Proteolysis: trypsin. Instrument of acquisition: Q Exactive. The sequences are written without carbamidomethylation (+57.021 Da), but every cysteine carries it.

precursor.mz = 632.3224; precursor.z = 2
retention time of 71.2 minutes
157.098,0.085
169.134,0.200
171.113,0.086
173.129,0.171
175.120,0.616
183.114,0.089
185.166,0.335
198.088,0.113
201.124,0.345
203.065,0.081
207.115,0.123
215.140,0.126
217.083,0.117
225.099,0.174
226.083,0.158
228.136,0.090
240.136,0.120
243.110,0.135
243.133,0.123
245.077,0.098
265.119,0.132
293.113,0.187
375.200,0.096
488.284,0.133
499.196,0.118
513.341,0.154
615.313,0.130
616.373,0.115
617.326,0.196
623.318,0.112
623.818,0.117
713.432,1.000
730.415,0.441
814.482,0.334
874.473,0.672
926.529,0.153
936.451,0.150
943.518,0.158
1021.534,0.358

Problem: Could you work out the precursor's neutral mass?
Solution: 1262.630 Da, the result of (m/z minus 1.00728) times 2.

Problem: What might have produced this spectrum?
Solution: QNFGSLEIAER
Reliability: firm, 99%

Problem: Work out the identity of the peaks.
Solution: y8 at 874.473, y1 at 175.120, y6 at 730.415, y9 at 1021.534, y5 at 617.326, b2-H2O at 225.099, b2-NH3 at 226.083, b2 at 243.110, y4 at 488.284, parent-H2O(2+) iso1 at 623.818, parent-H2O(2+) at 623.318, y3 at 375.200

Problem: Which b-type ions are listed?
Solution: b2.